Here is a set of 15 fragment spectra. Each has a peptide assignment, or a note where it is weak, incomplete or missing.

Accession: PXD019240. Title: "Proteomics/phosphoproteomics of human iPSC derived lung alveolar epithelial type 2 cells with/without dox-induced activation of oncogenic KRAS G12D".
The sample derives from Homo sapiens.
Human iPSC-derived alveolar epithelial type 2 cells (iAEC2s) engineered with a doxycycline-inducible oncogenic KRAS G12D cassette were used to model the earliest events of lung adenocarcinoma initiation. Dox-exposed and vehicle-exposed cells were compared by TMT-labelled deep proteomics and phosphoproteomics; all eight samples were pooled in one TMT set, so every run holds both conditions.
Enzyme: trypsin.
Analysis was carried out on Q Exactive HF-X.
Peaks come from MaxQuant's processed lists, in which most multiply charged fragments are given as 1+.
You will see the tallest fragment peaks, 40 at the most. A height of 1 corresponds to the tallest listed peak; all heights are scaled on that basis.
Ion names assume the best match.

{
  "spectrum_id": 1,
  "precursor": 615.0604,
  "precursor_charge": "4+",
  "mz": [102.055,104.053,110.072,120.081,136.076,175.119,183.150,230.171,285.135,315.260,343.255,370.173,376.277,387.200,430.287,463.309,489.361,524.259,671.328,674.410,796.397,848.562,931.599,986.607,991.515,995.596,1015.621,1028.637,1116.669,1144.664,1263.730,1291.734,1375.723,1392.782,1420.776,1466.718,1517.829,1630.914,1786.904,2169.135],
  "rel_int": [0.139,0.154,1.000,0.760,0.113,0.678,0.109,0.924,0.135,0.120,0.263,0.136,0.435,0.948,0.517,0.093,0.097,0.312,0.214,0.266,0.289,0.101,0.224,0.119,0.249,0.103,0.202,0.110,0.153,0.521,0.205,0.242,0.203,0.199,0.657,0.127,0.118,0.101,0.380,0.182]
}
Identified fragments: y1 = 175.119; y3 = 387.200; y4 = 524.259; y5 = 671.328; y12 = 1466.718; b1 = 343.255; b2 = 430.287; b4 = 674.410; b7 = 991.515; b10 = 1375.723; b14 = 1786.904; y3-NH3 = 370.173; a1 = 315.260; FH internal = 285.135; immonium M = 104.053; immonium H = 110.072; immonium F = 120.081; intact tag = 230.171
Peptide candidates: {"(tmt)-LSPFMADIRDAPQDFHPDR": 0.99}

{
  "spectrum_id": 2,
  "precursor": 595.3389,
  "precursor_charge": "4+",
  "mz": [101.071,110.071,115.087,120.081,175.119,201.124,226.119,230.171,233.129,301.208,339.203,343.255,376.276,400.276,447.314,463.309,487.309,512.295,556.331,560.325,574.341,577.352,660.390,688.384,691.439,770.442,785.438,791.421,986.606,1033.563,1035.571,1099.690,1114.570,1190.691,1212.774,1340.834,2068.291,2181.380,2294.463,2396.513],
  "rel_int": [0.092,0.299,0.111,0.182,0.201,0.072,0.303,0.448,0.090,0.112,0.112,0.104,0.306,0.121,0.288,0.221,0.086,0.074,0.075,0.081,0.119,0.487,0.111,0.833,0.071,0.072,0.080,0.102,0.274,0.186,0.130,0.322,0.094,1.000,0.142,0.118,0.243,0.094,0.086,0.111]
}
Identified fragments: y1 = 376.276; y2 = 463.309; y3 = 577.352; b1 = 343.255; b3 = 487.309; b4 = 574.341; b5 = 688.384; b6 = 785.438; y3-NH3 = 560.325; b4-H2O = 556.331; a5 = 660.390; PQI internal = 339.203; immonium Q = 101.071; intact tag = 230.171
Peptide candidates: {"(tmt)-LSGSNPYTTVTPQIINSK(tmt)": 0.90}

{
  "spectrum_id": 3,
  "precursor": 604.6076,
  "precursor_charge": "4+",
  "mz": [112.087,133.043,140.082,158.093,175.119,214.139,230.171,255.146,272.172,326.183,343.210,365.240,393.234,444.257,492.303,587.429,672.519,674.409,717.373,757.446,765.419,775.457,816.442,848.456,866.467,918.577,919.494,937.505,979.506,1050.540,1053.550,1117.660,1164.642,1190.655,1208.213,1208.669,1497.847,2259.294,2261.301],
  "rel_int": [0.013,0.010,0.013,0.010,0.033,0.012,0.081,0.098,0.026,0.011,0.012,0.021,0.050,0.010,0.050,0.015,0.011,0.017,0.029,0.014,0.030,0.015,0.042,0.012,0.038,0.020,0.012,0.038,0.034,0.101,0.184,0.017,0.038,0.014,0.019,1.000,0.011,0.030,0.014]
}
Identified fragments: y1 = 175.119; y6 = 918.577; b1 = 587.429; b11 = 1497.847; y1-NH3 = 158.093; a2 = 672.519; prec(2+) = 1208.213; immonium R-NH3 = 112.087; intact tag = 230.171
Peptide candidates: {"(tmt)-K(tmt)LPSAGQGANDMALAK(tmt)R": 0.60, "something unlisted": 0.40}

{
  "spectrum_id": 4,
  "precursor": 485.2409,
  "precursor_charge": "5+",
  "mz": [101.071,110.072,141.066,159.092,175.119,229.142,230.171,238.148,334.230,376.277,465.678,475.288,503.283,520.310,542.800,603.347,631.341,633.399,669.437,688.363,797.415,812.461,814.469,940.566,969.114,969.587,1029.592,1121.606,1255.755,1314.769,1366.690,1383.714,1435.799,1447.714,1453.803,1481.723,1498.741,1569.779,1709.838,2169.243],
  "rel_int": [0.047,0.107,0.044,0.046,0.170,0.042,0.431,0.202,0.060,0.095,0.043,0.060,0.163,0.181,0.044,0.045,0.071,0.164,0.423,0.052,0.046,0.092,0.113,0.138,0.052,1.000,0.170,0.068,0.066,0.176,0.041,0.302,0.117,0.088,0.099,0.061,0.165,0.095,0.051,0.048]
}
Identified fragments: y1 = 175.119; y3 = 669.437; y5 = 940.566; y10 = 1447.714; b2 = 503.283; b3 = 631.341; b4 = 688.363; y10-CH4SO = 1383.714; y11-CH4SO = 1498.741; y12-CH4SO = 1569.779; a2 = 475.288; a3 = 603.347; immonium Q = 101.071; immonium H = 110.072; immonium W = 159.092; intact tag = 230.171
Peptide candidates: {"(tmt)-SWQGTADGGM(ox)MDRDHK(tmt)R": 0.50, "(tmt)-SWQGTADGGMM(ox)DRDHK(tmt)R": 0.40}
Same sequence; the site is what is uncertain.

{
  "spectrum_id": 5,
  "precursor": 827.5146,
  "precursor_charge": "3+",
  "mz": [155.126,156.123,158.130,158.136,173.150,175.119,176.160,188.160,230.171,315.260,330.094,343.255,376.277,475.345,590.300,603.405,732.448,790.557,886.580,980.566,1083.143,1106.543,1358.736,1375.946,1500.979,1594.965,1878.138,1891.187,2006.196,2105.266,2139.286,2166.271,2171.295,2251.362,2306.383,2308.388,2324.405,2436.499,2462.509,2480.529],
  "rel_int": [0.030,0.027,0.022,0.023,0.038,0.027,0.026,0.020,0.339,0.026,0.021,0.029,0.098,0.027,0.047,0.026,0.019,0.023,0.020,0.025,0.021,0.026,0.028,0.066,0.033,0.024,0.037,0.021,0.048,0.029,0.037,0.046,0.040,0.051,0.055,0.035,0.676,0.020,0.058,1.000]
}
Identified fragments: y1 = 376.277; y2 = 475.345; y3 = 603.405; y4 = 732.448; y6 = 980.566; y10 = 1594.965; b1 = 343.255; b4 = 886.580; b8 = 1500.979; b11 = 1878.138; b12 = 2006.196; b13 = 2105.266; a1 = 315.260; prec = 2480.529; intact tag = 230.171
Peptide candidates: {"(tmt)-IGK(tmt)ESGLK(tmt)TFEQVK(tmt)": 0.90}

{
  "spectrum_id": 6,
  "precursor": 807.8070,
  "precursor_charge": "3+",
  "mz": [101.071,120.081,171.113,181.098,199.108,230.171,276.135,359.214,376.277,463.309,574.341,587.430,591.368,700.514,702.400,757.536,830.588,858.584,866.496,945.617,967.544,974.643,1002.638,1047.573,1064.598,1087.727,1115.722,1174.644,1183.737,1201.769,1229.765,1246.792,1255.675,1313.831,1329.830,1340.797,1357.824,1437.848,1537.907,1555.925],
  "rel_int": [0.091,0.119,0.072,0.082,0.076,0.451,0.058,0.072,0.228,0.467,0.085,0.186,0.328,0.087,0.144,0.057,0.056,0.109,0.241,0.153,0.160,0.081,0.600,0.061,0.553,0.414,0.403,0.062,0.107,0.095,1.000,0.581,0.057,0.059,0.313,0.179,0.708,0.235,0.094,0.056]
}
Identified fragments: y1 = 376.277; y2 = 463.309; y3 = 591.368; y5 = 866.496; y6 = 967.544; y7 = 1064.598; b1 = 587.430; b2 = 700.514; b3 = 757.536; b4 = 858.584; b5 = 945.617; b6 = 1002.638; b7 = 1115.722; b8 = 1229.765; b9 = 1357.824; b11 = 1555.925; y3-NH3 = 574.341; y4-NH3 = 702.400; y7-NH3 = 1047.573; y8-H2O = 1174.644; b9-NH3 = 1340.797; b10-NH3 = 1437.848; b11-H2O = 1537.907; a4 = 830.588; a6 = 974.643; a7 = 1087.727; a8 = 1201.769; a9 = 1329.830; LG internal = 171.113; PT-H2O internal = 181.098; PT internal = 199.108; FQ internal = 276.135; immonium Q = 101.071; immonium F = 120.081; intact tag = 230.171
Peptide candidates: {"(tmt)-K(tmt)LGTSGLNQPTFQQSK(tmt)": 0.99}

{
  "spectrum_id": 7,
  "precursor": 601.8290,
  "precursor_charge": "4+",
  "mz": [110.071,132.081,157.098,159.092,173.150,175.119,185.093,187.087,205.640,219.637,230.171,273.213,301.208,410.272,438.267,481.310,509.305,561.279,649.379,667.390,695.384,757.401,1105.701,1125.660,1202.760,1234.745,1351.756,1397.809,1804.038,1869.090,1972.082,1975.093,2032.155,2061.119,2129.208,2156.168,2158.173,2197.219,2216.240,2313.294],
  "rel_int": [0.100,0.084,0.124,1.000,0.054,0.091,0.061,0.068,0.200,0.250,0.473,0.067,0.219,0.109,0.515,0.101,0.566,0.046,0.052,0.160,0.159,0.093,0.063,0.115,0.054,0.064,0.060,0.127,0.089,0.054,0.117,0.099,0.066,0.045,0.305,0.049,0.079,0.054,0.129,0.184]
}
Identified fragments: y1 = 175.119; y4 = 561.279; y6 = 757.401; b5 = 1125.660; b7 = 1351.756; immonium H = 110.071; immonium W = 159.092; intact tag = 230.171
Peptide candidates: {"(tmt)-HNWTK(tmt)PEPQAPVAWER": 0.90}

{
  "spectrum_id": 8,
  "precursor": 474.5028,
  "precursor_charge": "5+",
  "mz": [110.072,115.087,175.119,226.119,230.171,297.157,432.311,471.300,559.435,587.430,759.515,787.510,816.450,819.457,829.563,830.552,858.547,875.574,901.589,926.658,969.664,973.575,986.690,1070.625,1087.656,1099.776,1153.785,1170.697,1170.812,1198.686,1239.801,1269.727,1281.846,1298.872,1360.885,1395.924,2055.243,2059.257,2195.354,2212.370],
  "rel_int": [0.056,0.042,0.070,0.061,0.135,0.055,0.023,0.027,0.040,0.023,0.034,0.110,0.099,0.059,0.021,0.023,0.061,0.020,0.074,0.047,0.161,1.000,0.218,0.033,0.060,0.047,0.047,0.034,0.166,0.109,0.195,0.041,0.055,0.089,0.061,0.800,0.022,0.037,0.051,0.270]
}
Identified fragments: y6 = 973.575; b8 = 1281.846; b9 = 1395.924; intact tag = 230.171
Peptide candidates: {"(tmt)-AK(tmt)LVILANNC(cam)PALRK(tmt)": 0.25, "(tmt)-QVSK(tmt)PLANRIK(tmt)EAAR": 0.25, "something unlisted": 0.50}
More than one peptide fits the precursor and some of the fragments.

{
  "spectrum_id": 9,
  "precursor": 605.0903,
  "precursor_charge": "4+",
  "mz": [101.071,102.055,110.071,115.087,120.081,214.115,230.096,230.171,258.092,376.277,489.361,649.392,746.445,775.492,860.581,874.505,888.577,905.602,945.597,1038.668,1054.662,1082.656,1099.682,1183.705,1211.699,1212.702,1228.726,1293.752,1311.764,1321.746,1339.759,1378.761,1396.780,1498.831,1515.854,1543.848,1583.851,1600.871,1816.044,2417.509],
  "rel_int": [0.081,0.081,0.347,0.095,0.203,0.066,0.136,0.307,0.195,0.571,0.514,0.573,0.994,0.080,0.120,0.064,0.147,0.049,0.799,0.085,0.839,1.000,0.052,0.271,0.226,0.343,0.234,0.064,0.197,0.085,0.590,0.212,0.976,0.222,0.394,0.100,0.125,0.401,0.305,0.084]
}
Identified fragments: y1 = 376.277; y2 = 489.361; y3 = 649.392; y4 = 746.445; y6 = 874.505; b3 = 775.492; b4 = 888.577; b5 = 945.597; b6 = 1082.656; b7 = 1211.699; b8 = 1339.759; b9 = 1396.780; b10 = 1543.848; b11 = 1600.871; b8-H2O = 1321.746; b9-H2O = 1378.761; b11-NH3 = 1583.851; a4 = 860.581; a6 = 1054.662; a7 = 1183.705; a8 = 1311.764; a10 = 1515.854; PC(cam)-CO internal = 230.096; PC(cam) internal = 258.092; immonium Q = 101.071; immonium E = 102.055; immonium H = 110.071; immonium F = 120.081; intact tag = 230.171
Peptide candidates: {"(tmt)-K(tmt)MGLGHEQGFGAPC(cam)LK(tmt)": 0.99}

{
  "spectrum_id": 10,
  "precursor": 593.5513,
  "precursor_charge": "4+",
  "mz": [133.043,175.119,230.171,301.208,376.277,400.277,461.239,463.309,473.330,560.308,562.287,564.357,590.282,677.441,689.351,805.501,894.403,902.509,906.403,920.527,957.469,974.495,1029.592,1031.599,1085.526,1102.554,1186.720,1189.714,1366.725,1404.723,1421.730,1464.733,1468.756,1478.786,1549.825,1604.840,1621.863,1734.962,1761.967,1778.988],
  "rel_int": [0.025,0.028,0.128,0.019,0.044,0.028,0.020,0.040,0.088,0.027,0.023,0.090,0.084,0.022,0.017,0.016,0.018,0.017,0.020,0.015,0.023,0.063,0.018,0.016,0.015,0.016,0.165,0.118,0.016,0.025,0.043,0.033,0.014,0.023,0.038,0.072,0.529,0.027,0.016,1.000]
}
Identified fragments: y1 = 376.277; y2 = 473.330; y7 = 1366.725; b2 = 400.277; b3 = 560.308; b4 = 689.351; b6 = 906.403; immonium C(cam) = 133.043; intact tag = 230.171
Peptide candidates: {"(tmt)-GIC(cam)EC(cam)GVC(cam)K(tmt)C(cam)TDPK(tmt)": 0.90}

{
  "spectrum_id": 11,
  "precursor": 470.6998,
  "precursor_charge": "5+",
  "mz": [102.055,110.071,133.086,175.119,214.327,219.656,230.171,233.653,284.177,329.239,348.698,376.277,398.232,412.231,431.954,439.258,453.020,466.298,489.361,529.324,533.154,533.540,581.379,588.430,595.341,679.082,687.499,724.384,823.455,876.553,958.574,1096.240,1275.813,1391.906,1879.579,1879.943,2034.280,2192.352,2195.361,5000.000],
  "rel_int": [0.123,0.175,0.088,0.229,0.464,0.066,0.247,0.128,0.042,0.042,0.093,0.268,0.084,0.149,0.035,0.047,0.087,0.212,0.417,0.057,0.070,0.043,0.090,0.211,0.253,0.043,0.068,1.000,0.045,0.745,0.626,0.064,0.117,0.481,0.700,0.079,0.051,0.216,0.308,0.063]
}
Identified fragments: y1 = 175.119; y5 = 581.379; y10 = 1391.906; b6 = 958.574; b7(2+) = 529.324; y9-NH3 = 1275.813; intact tag = 230.171
Peptide candidates: {"(tmt)-AAGK(tmt)GDVPTK(tmt)RPPVLR": 0.90}

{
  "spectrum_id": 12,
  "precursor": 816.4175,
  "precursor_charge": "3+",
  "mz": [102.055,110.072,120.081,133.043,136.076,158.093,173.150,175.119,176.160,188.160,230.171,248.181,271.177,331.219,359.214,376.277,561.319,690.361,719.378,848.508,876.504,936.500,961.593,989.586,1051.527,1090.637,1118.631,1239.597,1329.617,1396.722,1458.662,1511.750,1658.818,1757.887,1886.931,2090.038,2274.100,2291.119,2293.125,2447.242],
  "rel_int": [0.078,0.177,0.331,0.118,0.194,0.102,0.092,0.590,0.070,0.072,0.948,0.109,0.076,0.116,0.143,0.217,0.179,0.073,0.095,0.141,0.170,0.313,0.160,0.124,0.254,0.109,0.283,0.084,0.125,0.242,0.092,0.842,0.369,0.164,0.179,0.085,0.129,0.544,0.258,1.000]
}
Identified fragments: y1 = 175.119; y4 = 561.319; y5 = 690.361; y7 = 936.500; y8 = 1051.527; y10 = 1329.617; y11 = 1458.662; b1 = 359.214; b3 = 876.504; b4 = 989.586; b5 = 1118.631; b7 = 1396.722; b8 = 1511.750; b9 = 1658.818; b10 = 1757.887; b11 = 1886.931; y1-NH3 = 158.093; y2-NH3 = 271.177; a1 = 331.219; a3 = 848.508; a4 = 961.593; a5 = 1090.637; prec = 2447.242; immonium E = 102.055; immonium F = 120.081; immonium C(cam) = 133.043; immonium Y = 136.076; intact tag = 230.171
Peptide candidates: {"(tmt)-EC(cam)K(tmt)IEYDDFVEC(cam)LLR": 0.99}

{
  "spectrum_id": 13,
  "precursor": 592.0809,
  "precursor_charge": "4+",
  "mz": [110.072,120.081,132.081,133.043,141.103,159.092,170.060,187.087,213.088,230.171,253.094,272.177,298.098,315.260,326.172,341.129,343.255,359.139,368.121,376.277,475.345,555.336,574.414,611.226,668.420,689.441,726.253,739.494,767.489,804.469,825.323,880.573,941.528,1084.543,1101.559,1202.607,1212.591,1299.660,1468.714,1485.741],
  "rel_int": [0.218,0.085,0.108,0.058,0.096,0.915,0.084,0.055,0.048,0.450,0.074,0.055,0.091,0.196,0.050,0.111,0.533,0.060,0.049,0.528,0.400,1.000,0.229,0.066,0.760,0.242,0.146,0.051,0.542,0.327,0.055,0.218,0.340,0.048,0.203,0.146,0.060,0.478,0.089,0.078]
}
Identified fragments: y1 = 376.277; y2 = 475.345; y3 = 574.414; y4 = 689.441; y5 = 804.469; y6 = 941.528; y7 = 1101.559; y8 = 1202.607; y9 = 1299.660; y10 = 1485.741; b1 = 343.255; b3 = 555.336; b4 = 668.420; b5 = 767.489; b6 = 880.573; y10-NH3 = 1468.714; a1 = 315.260; a5 = 739.494; PD internal = 213.088; HD internal = 253.094; C(cam)H internal = 298.098; PDI internal = 326.172; PTC(cam)-H2O internal = 341.129; PTC(cam) internal = 359.139; HDD internal = 368.121; PTC(cam)HD internal = 611.226; PTC(cam)HDD internal = 726.253; immonium H = 110.072; immonium C(cam) = 133.043; immonium W = 159.092; intact tag = 230.171
Peptide candidates: {"(tmt)-IPDIVLWPTC(cam)HDDVVK(tmt)": 0.99}

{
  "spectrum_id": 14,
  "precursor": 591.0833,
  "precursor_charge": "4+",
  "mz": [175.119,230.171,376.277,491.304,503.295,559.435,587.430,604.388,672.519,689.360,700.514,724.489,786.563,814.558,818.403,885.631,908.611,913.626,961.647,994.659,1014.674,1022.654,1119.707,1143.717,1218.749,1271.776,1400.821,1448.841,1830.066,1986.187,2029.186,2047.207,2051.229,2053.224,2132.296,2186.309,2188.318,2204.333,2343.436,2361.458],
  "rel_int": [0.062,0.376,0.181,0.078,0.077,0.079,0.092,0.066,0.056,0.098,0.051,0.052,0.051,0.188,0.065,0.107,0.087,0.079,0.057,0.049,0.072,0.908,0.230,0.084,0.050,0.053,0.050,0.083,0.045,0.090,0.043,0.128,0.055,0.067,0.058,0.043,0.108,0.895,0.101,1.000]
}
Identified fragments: y1 = 175.119; y5 = 503.295; y7 = 689.360; y8 = 818.403; b2 = 724.489; b4 = 908.611; b5 = 1022.654; b6 = 1119.707; a5 = 994.659; intact tag = 230.171
Peptide candidates: {"(tmt)-HK(tmt)LANPPPMVEGEGLASR": 0.90}

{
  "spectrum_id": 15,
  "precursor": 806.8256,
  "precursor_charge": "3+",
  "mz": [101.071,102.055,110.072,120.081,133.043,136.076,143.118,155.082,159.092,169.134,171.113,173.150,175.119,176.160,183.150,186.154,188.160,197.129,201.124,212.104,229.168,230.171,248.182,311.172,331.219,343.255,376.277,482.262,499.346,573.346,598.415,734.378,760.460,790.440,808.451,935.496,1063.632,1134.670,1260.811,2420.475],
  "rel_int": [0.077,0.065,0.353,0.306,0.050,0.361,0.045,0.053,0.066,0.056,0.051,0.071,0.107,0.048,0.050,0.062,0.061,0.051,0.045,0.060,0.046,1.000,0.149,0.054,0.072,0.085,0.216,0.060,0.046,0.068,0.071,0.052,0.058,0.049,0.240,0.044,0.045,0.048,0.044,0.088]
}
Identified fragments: y1 = 376.277; b1 = 331.219; b3 = 573.346; immonium E = 102.055; immonium C(cam) = 133.043; intact tag = 230.171
Peptide candidates: {"(tmt)-TIEC(cam)ISLIGLAVGK(tmt)EK(tmt)": 0.60, "something unlisted": 0.40}